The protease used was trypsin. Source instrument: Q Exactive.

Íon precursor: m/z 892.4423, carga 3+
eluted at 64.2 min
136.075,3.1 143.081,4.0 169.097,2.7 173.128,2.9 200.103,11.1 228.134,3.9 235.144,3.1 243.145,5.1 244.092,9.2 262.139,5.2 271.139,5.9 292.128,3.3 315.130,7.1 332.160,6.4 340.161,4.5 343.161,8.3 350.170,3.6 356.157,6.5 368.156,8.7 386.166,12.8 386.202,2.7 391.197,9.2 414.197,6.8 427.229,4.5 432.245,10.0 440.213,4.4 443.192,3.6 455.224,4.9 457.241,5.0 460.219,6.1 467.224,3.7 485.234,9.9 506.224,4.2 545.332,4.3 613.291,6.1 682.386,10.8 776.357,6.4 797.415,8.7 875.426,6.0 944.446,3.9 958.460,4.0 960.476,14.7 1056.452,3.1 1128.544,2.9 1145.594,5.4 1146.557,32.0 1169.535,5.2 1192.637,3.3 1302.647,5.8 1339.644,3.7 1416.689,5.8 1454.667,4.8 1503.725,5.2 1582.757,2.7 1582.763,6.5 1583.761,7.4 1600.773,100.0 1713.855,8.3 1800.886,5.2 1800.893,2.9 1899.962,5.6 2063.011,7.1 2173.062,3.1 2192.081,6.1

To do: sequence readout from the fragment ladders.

Neutral mass 2674.305 Da (precursor m/z 892.4423, 3+).

y fragments, read from the C-terminus, starting with one water and one proton (19.018):
y2 262.139: +243.121 = possibly D + K, or R + S (order not shown)
y4 432.245: +170.106 = possibly A + V, or G + L/I (order not shown)
y5 545.332: +113.087 = L/I
y6 682.386: +137.054 = H
y7 797.415: +115.029 = D
y8 960.476: +163.061 = Y
y9 1146.557: +186.081 = W
y? 1302.647: +156.090 = possibly R, or G + V (order not shown)
y? 1416.689: +114.042 = N
y? 1503.725: +87.036 = S
y? 1600.773: +97.048 = P
y? 1713.855: +113.082 = L/I
y? 1800.893: +87.038 = S
y? 1899.962: +99.069 = V
y? 2063.011: +163.049 = Y
MH+ exceeds the last y ion by 612.30, corresponding to an unresolved gap

b ions in order from the N-terminus, measured from a proton (1.007):
b2 143.081: +142.074 = tentatively A + A
b3 200.103: +57.022 = G
b4 271.139: +71.036 = A
b5 386.166: +115.027 = D
b6 485.234: +99.068 = V
b7 613.291: +128.057 = Q
b8 776.357: +163.066 = Y
b9 875.426: +99.069 = V

Combined: {142.074}GADVQYVSLPSN{156.090}WYDHL{170.106}{243.121}. These steps give only the mass of each gap. I and L are not distinguished.

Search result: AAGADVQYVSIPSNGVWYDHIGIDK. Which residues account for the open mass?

142.074 Da is AA, whose residues add up to 142.074.
156.090 Da is GV, whose residues add up to 156.090.
170.106 Da is GI, whose residues add up to 170.106.
243.121 Da is DK, whose residues add up to 243.122.
Peptide mass: 2674.303 Da (calculated).

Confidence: 99%
Fragment assignments:
mz,ion
262.139,y2+
432.245,y4+
545.332,y5+
682.386,y6+
797.415,y7+
960.476,y8+
1146.557,y9+
1302.647,y11+
1416.689,y12+
1503.725,y13+
1600.773,y14+
1713.855,y15+
1800.893,y16+
1899.962,y17+
2063.011,y18+
143.081,b2+
200.103,b3+
271.139,b4+
386.166,b5+
485.234,b6+
613.291,b7+
776.357,b8+
875.426,b9+
1128.544,y9-H2O+
1582.763,y14-H2O+
2173.062,y19-H2O+
368.156,b5-H2O+
467.224,b6-H2O+
944.446,b10-H2O+
243.145,a4+
457.241,a6+
228.134,internal-VQ
244.092,internal-GAD
292.128,internal-QY
315.130,internal-AGAD
332.160,internal-YVS-H2O
343.161,internal-DVQ
350.170,internal-YVS
356.157,internal-PSNG
391.197,internal-VQY
414.197,internal-ADVQ
455.224,internal-PSNGV
506.224,internal-DVQY
136.075,Y immonium
1583.761,y14-H2O+ iso1